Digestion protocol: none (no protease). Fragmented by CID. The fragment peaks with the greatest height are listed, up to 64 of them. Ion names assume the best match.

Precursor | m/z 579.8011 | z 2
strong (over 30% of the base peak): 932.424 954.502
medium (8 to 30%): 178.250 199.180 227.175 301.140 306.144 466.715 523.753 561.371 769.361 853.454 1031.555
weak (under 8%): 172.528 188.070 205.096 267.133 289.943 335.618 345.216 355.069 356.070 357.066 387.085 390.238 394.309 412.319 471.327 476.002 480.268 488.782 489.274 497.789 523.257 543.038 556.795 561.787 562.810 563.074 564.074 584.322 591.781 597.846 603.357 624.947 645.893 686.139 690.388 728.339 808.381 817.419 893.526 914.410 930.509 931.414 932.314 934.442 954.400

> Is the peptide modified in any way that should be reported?
No modifications to list.

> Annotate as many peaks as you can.
y1: 205.10
y2: 306.14
y6: 769.36
y7: 932.42
y7²⁺: 466.72
y8²⁺: 523.26
b2: 227.18
b3: 390.24
b5: 603.36
b6: 690.39
b7: 853.45
b8: 954.50
y7-H2O: 914.41
a2: 199.18

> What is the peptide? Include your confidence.
  ILYGRSYTW (prob. 99%)
Likely interfering peptide: KTLKFFQTF, charge 2, m/z 580.33; its peaks: y2 267.13, b4 471.33, y6 817.42, b7 893.53, y7 930.51, y8 1031.56